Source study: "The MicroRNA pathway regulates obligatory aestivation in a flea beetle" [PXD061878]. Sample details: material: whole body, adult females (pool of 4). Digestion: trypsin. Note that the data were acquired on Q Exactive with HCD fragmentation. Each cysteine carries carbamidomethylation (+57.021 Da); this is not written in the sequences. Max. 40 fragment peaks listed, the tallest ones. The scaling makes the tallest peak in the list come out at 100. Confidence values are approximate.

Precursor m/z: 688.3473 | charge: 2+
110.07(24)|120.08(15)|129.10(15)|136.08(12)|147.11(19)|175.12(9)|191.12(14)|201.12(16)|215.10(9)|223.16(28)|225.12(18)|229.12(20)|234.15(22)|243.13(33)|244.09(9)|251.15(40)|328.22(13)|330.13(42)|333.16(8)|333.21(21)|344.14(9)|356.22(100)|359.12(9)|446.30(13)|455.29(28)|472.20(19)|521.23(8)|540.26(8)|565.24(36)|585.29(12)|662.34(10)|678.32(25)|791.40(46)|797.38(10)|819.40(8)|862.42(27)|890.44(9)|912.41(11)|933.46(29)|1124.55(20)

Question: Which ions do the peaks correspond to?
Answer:
147.11  y1
565.24  y5
678.32  y6
791.40  y7
229.12  b2
472.20  b4
585.29  b5
129.10  y1-H2O
201.12  a2
359.12  int. DEN

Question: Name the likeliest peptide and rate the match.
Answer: IDENILLGSCNK, very strong